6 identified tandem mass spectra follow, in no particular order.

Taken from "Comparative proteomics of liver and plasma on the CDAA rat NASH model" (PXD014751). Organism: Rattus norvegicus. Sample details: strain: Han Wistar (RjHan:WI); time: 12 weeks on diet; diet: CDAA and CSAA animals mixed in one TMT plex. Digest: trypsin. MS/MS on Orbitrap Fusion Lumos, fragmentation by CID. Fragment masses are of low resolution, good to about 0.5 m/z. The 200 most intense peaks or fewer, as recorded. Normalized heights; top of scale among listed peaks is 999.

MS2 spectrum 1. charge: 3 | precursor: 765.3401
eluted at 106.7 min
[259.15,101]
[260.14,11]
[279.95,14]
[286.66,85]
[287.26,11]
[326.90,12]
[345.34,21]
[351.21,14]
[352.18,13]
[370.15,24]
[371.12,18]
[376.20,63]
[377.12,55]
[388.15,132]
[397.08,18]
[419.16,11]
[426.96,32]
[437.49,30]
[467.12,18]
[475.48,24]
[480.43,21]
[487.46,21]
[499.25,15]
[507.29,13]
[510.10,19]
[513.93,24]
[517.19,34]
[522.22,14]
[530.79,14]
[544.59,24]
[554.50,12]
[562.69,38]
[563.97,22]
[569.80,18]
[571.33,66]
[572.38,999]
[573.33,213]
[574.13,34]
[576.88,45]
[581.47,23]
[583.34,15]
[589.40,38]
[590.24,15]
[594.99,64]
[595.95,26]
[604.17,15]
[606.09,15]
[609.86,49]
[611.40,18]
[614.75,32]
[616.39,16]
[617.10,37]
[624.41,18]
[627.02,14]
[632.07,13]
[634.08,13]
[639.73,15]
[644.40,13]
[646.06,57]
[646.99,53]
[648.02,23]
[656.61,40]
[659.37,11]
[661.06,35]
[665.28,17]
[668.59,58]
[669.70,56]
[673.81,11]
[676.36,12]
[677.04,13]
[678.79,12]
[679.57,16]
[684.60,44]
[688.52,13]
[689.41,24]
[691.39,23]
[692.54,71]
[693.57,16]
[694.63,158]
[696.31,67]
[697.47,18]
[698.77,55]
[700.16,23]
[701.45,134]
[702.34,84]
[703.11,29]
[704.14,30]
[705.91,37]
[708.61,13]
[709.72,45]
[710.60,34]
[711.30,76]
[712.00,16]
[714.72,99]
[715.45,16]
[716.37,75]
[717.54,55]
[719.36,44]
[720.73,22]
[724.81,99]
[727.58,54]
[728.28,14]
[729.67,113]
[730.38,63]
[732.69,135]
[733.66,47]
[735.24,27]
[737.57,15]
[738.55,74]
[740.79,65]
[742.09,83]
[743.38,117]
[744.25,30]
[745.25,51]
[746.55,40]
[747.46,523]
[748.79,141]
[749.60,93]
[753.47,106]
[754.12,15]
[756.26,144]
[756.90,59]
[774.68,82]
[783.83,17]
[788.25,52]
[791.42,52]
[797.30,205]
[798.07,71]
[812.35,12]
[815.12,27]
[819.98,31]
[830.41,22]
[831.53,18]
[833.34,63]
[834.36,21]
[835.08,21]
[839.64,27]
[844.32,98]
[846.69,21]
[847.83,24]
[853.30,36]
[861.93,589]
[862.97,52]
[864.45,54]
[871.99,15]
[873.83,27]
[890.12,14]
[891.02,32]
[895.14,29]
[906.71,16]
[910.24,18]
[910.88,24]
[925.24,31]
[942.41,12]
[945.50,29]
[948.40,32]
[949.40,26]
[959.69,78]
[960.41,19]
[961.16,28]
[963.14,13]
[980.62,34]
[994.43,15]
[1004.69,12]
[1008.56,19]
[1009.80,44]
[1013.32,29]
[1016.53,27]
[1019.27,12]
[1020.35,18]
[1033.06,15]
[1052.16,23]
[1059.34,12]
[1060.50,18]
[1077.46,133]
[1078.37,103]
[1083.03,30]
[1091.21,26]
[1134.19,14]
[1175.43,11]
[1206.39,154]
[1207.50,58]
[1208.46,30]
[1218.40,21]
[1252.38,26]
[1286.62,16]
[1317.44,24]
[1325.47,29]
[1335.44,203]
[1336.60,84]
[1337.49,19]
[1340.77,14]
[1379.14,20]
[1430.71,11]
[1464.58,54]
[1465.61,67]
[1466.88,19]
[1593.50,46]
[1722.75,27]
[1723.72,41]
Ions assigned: 376.20 = y(1) +K[TMT6plex] | 572.38 = y(3) +PV | 286.66 = y(3)++ | 701.45 = y(4) +E | 830.41 = y(5) +E | 589.40 = b(3) +[TMT6plex]-DDE | 833.34 = b(5) +DE | 948.40 = b(6) +D | 1077.46 = b(7) +E | 1206.39 = b(8) +E | 1335.44 = b(9) +E | 1464.58 = b(10) +E | 732.69 = b(10)++ | 1593.50 = b(11) +E | 797.30 = b(11)++ | 1722.75 = b(12) +E | 861.93 = b(12)++ | 844.32 = y(12)-H2O++ | 1317.44 = b(9)-H2O | 573.33 = y(3) iso1 | 590.24 = b(3) iso1 | 834.36 = b(5) iso1 | 1078.37 = b(7) iso1 | 1207.50 = b(8) iso1 | 1336.60 = b(9) iso1
Best candidate: [TMT6plex]-DDEDEDEEEEEEPVK[TMT6plex]
ID confidence: secure
Calculated mass: 2293.0011 Da
Intensity explained: 35%
Source protein: Nucleolin (Ncl, P13383)
Protein's organism: Rattus norvegicus
Residues whose order the peaks leave open: D1-E3, D4-E5, P13-V14

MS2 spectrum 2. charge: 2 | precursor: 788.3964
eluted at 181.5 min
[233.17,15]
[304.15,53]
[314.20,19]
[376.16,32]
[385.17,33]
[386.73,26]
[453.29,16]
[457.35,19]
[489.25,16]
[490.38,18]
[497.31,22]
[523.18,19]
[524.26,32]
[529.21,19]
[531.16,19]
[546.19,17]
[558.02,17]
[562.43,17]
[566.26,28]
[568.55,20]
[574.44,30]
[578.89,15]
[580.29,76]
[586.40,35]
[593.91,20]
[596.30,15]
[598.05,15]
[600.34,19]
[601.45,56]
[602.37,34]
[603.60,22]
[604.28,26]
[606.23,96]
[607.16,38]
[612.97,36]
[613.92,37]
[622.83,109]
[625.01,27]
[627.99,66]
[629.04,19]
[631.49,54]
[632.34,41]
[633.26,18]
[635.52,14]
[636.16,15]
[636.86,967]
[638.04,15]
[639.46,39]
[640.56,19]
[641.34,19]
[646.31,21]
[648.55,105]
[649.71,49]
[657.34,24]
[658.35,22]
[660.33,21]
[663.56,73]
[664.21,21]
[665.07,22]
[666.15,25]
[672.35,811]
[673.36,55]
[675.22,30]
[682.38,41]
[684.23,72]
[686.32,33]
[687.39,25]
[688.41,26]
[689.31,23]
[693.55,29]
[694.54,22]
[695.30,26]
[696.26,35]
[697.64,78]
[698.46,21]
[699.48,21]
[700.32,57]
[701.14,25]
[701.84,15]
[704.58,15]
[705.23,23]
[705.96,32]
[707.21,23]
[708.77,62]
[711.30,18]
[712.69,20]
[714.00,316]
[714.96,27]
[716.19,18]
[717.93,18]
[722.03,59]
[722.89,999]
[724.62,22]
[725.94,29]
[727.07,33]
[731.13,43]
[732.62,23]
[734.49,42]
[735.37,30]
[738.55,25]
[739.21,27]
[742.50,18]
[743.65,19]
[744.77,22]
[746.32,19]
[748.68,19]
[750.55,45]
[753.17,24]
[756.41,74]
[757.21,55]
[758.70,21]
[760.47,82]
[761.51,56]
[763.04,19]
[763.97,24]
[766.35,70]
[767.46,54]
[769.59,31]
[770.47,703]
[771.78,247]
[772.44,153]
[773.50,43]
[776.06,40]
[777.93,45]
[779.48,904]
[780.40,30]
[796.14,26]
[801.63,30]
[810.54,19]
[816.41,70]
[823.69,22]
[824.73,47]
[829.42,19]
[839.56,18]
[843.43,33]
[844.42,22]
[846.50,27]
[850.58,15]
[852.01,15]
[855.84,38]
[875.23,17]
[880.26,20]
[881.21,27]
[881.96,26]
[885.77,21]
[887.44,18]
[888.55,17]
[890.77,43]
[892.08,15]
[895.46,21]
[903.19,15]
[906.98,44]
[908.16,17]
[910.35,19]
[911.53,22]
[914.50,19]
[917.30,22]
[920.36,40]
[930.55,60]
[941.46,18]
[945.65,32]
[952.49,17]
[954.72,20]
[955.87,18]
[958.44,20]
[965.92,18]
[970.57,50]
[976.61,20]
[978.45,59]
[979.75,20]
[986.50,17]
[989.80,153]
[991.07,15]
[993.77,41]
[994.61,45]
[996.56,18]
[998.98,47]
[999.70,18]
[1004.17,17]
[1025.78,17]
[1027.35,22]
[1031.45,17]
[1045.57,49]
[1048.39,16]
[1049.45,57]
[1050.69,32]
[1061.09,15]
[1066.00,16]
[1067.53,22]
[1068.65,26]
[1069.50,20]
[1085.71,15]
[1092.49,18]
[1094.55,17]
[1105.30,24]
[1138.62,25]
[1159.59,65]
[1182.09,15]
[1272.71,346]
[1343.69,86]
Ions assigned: 304.15 = y(3) +ATL | 646.31 = y(6) +DNI | 760.47 = y(7) +N | 970.57 = y(9) +PL | 606.23 = b(3) +[TMT6plex]-NM[Oxidation]D | 816.41 = b(5) +PL | 930.55 = b(6) +N | 1045.57 = b(7) +D | 1159.59 = b(8) +N | 1272.71 = b(9) +I | 1343.69 = b(10) +A | 686.32 = b(4)-NH3 | 779.48 = prec-H2O++ | 607.16 = b(3) iso1
Best candidate: [TMT6plex]-NM[Oxidation]DPLNDNIATL
ID confidence: probable
Calculated mass: 1574.7813 Da
Intensity explained: 17%
Source protein: Myosin-9 (Myh9, Q62812)
Protein's organism: Rattus norvegicus
Residues whose order the peaks leave open: N1-D3, P4-L5, T11-L12

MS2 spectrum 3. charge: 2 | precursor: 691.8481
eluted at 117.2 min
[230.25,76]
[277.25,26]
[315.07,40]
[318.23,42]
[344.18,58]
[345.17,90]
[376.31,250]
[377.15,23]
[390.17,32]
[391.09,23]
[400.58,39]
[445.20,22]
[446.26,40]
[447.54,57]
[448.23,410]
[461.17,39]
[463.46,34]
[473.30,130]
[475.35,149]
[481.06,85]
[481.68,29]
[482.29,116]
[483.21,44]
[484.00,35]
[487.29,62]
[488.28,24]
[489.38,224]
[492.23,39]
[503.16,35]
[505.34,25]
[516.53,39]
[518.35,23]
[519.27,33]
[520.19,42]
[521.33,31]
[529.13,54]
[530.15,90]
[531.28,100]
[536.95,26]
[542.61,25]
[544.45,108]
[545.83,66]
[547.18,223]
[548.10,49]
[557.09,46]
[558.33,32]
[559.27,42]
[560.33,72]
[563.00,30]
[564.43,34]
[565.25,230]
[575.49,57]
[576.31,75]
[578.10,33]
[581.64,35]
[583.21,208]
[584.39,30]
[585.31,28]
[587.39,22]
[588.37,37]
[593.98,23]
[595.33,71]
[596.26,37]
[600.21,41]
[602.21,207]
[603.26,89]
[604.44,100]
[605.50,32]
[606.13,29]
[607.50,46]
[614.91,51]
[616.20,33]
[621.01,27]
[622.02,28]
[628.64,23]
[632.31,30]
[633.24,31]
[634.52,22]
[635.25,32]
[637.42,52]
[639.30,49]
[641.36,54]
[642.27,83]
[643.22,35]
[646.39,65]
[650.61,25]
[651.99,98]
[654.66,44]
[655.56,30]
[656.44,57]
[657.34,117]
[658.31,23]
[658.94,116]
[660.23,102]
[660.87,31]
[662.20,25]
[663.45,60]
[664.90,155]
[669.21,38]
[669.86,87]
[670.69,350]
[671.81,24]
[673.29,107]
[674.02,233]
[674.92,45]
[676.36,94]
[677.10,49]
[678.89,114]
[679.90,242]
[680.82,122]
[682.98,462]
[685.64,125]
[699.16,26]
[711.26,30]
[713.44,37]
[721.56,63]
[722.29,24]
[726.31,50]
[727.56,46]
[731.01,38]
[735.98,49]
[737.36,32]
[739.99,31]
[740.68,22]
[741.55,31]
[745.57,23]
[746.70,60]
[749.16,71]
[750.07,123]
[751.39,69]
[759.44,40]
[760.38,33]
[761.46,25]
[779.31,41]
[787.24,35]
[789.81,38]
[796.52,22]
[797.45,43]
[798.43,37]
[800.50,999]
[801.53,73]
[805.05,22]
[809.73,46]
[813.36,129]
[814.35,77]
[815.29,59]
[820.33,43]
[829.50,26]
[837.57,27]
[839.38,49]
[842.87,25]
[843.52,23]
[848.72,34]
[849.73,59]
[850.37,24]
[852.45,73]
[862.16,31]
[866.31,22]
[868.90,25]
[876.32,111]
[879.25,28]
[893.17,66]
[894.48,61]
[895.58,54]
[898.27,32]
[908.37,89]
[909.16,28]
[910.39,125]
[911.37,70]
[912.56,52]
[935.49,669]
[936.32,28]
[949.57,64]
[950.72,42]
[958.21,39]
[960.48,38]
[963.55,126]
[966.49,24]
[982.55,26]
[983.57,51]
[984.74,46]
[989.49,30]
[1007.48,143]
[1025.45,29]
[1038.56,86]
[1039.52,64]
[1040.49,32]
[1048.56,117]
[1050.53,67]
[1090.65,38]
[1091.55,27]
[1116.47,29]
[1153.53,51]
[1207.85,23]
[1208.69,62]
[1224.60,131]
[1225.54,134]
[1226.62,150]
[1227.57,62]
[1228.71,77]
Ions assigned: 448.23 = y(3) +IC[Carbamidomethyl]R | 726.31 = y(5) +YD | 839.38 = y(6) +I | 910.39 = y(7) +A | 344.18 = b(1) +[TMT6plex]-N | 473.30 = b(2) +E | 544.45 = b(3) +A | 657.34 = b(4) +I | 935.49 = b(6) +YD | 1048.56 = b(7) +I | 1208.69 = b(8) +C[Carbamidomethyl] | 682.98 = prec-H2O++ | 658.31 = b(4) iso1 | 911.37 = y(7) iso1 | 936.32 = b(6) iso1
Best candidate: [TMT6plex]-NEAIYDIC[Carbamidomethyl]R
ID confidence: secure
Calculated mass: 1381.6863 Da
Intensity explained: 17%
Residues whose order the peaks leave open: Y5-D6

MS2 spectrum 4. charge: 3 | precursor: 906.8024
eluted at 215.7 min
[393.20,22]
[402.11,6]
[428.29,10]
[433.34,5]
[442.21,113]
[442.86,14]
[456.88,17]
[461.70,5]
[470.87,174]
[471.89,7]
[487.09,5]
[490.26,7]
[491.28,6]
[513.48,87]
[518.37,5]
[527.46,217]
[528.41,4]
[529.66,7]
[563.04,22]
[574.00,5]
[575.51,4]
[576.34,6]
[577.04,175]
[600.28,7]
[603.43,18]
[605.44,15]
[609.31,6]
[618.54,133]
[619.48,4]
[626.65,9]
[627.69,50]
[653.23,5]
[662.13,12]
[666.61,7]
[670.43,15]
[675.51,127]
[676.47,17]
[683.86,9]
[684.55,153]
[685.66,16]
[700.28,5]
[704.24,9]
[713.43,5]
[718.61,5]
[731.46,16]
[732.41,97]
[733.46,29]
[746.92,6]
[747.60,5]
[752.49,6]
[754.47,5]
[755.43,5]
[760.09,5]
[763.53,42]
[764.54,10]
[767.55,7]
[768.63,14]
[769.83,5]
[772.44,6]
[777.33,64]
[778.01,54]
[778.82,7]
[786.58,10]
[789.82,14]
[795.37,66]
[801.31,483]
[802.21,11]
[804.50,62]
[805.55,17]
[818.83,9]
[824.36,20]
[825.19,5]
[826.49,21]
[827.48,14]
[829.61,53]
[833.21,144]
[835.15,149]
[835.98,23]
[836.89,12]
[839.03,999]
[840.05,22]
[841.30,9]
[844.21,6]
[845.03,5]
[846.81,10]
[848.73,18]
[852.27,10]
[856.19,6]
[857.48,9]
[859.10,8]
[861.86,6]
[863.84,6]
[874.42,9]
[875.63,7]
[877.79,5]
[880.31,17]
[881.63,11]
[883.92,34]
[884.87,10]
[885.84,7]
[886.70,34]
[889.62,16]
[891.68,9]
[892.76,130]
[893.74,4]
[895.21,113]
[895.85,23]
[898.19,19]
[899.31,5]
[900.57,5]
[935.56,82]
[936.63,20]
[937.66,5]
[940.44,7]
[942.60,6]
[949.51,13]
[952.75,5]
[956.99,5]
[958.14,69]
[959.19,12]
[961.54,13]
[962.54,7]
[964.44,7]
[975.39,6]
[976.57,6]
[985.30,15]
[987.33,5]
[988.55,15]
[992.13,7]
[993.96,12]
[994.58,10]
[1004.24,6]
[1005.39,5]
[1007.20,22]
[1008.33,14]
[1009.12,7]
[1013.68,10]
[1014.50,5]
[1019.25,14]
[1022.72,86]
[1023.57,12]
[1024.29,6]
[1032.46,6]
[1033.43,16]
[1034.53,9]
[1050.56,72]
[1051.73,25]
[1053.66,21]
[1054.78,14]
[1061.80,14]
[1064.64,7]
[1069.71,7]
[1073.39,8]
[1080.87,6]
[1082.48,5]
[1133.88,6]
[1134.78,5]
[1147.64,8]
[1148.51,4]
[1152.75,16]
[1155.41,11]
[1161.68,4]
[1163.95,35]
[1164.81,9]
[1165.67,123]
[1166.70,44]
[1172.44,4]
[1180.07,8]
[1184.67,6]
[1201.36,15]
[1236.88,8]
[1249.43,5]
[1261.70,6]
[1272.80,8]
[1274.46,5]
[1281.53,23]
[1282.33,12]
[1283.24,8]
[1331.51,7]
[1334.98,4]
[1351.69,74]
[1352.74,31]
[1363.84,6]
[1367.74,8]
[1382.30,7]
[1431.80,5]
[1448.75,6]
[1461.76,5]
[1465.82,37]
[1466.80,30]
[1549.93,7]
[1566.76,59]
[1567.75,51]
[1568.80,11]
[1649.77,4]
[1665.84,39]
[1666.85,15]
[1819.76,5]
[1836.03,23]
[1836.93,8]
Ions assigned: 675.51 = y(3) +K[TMT6plex]IW | 804.50 = y(4) +E | 935.56 = y(5) +M | 1050.56 = y(6) +D | 1165.67 = y(7) +D | 1351.69 = y(8) +W | 1465.82 = y(9) +N | 1566.76 = y(10) +T | 393.20 = b(1) +[TMT6plex]-Y | 732.41 = b(4) +PIE | 577.04 = b(8)++ | 684.55 = b(10)++ +TN | 777.33 = b(11)++ +W | 835.15 = b(12)++ +D | 892.76 = b(13)++ +D | 958.14 = b(14)++ +M | 1022.72 = b(15)++ +E | 801.31 = b(16)+++ +K[TMT6plex] | 839.03 = b(17)+++ +I | 618.54 = b(9)-H2O++ | 676.47 = y(3) iso1 | 805.55 = y(4) iso1 | 936.63 = y(5) iso1 | 1051.73 = y(6) iso1 | 1166.70 = y(7) iso1 | 1352.74 = y(8) iso1 | 1466.80 = y(9) iso1 | 1567.75 = y(10) iso1
Best candidate: [TMT6plex]-YPIEHGIITNWDDMEK[TMT6plex]IW
ID confidence: secure
Calculated mass: 2717.3929 Da
Intensity explained: 56%
Residues whose order the peaks leave open: P2-E4, H5-I8

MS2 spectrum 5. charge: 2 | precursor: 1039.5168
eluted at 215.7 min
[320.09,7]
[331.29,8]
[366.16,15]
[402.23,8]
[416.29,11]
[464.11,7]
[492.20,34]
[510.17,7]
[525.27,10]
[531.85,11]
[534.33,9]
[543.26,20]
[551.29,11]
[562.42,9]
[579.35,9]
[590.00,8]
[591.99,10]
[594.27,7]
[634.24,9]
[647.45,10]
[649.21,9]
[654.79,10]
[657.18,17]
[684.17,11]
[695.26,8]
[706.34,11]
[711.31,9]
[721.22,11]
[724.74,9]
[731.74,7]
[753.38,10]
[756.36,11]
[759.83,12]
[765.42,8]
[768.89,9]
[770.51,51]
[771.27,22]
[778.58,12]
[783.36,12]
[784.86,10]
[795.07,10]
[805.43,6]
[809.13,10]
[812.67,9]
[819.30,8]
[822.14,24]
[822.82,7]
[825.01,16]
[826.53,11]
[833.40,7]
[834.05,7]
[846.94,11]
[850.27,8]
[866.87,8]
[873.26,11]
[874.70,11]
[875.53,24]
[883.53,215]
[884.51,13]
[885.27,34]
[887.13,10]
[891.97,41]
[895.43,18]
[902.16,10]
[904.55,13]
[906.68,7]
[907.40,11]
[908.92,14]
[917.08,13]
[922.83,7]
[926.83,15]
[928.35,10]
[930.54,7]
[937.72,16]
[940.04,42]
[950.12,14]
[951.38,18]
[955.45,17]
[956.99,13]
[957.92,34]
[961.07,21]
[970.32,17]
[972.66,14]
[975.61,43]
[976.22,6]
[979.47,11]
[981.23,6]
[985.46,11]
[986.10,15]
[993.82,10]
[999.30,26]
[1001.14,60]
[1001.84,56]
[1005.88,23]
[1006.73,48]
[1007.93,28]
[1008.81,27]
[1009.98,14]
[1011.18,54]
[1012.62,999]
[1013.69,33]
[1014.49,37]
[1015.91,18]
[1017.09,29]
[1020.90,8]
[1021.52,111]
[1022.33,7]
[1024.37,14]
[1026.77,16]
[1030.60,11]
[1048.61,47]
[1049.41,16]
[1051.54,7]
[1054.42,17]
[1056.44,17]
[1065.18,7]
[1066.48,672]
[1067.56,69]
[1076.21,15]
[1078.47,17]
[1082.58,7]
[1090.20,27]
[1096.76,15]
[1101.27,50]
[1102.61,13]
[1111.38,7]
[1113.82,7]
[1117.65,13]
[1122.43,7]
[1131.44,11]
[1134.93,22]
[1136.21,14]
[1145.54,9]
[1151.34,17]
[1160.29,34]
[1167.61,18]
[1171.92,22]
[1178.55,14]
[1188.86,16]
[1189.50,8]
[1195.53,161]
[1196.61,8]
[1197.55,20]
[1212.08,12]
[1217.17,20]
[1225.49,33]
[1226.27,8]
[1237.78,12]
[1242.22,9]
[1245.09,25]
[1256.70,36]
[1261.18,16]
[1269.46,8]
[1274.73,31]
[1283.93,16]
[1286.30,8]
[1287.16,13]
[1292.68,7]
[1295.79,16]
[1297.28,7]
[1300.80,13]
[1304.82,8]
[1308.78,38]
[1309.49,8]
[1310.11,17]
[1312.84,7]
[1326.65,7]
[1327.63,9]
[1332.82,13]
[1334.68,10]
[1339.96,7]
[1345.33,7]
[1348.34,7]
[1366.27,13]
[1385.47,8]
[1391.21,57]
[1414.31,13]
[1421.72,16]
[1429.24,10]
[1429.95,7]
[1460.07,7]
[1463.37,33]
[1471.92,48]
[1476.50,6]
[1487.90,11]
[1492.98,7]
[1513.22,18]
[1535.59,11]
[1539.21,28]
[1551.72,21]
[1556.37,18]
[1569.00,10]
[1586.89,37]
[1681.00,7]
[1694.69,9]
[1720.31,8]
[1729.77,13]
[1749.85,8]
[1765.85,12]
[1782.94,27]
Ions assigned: 492.20 = y(4) | 1066.48 = y(9) | 1195.53 = y(10) +E | 770.51 = b(5) | 883.53 = b(6) +L | 1012.62 = b(7) +E | 1256.70 = b(9) +PM[Oxidation] | 1471.92 = b(11) +TN | 1586.89 = b(12) +D | 1782.94 = b(14) +PV | 1048.61 = y(9)-H2O | 884.51 = b(6) iso1 | 1013.69 = b(7) iso1 | 1049.41 = y(9)-H2O iso1 | 1067.56 = y(9) iso1 | 1196.61 = y(10) iso1
Best candidate: [TMT6plex]-EAINLLEPM[Oxidation]TNDPVNY
ID confidence: secure
Calculated mass: 2077.0241 Da
Intensity explained: 46%
Source protein: 26S proteasome non-ATPase regulatory subunit 1 (Psmd1, O88761)
Protein's organism: Rattus norvegicus
Residues whose order the peaks leave open: E1-L5, P8-M9, T10-N11, P13-V14, N15-Y16

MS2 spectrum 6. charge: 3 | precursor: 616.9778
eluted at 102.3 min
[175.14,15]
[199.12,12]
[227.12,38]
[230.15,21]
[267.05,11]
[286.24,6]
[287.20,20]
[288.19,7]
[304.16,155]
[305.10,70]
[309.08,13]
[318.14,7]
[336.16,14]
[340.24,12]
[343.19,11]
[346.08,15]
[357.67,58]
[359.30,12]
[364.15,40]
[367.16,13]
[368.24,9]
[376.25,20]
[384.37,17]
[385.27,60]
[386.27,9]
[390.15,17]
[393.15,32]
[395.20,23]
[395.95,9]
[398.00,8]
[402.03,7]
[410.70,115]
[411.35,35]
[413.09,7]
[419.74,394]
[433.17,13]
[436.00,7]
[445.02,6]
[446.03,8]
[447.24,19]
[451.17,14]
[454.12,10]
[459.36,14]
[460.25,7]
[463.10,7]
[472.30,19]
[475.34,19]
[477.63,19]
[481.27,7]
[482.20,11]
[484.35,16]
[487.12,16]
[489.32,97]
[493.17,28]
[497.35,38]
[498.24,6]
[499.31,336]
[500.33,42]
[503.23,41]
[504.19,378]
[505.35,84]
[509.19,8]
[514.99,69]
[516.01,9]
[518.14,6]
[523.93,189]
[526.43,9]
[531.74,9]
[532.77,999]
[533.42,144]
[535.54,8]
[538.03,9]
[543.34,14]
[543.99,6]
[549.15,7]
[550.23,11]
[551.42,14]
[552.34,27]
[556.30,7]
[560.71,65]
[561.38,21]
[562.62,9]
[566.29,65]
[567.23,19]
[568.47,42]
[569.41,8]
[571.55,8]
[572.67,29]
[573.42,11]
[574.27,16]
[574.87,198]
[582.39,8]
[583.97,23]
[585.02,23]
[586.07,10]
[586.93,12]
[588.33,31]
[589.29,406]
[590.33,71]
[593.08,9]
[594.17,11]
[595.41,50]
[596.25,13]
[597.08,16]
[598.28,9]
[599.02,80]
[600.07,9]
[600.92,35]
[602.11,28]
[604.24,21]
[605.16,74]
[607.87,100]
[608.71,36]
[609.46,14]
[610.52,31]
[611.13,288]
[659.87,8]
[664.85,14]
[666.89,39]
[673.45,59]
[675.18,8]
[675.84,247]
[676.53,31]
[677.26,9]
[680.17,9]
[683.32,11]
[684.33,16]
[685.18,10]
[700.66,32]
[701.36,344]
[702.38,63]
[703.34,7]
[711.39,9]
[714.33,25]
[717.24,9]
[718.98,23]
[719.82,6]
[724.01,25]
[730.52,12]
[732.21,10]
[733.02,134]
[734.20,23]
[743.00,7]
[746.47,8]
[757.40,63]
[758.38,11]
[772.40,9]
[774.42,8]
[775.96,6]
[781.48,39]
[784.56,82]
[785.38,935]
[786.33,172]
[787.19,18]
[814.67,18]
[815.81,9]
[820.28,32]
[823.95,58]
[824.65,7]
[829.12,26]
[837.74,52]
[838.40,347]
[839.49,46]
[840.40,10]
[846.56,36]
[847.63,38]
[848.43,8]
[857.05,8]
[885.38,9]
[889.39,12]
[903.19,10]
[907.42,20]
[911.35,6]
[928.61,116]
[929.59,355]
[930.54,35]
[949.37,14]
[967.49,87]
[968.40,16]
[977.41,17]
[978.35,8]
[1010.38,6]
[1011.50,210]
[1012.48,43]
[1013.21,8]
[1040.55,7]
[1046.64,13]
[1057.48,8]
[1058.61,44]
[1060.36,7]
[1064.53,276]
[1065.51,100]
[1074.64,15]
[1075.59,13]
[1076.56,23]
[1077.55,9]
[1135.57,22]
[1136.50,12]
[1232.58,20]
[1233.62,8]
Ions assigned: 385.27 = y(3) +PLR | 499.31 = y(4) +N | 701.36 = y(6) +SD | 838.40 = y(7) +H | 419.74 = y(7)++ | 967.49 = y(8) +E | 1064.53 = y(9) +P | 532.77 = y(9)++ | 1135.57 = y(10) +A | 568.47 = y(10)++ | 1232.58 = y(11) +P | 673.45 = y(12)++ +L | 504.19 = b(3) +[TMT6plex]-C[Carbamidomethyl]GG | 714.33 = b(5) +LP | 785.38 = b(6) +A | 1011.50 = b(8) +PE | 574.87 = b(9)++ +H | 675.84 = b(11)++ +SD | 733.02 = b(12)++ +N | 781.48 = b(13)++ +P | 410.70 = y(7)-H2O++ | 523.93 = y(9)-H2O++ | 607.87 = y(11)-H2O++ | 589.29 = a(4) | 611.13 = prec-H2O+++ | 386.27 = y(3) iso1 | 500.33 = y(4) iso1 | 505.35 = b(3) iso1 | 702.38 = y(6) iso1 | 786.33 = b(6) iso1 | 839.49 = y(7) iso1 | 968.40 = y(8) iso1 | 1012.48 = b(8) iso1 | 1065.51 = y(9) iso1 | 1136.50 = y(10) iso1 | 1233.62 = y(11) iso1
Best candidate: [TMT6plex]-C[Carbamidomethyl]GGLPAPEHSDNPLR
ID confidence: secure
Calculated mass: 1847.9151 Da
Intensity explained: 63%
Residues whose order the peaks leave open: C1-G3, S10-D11, L14-R15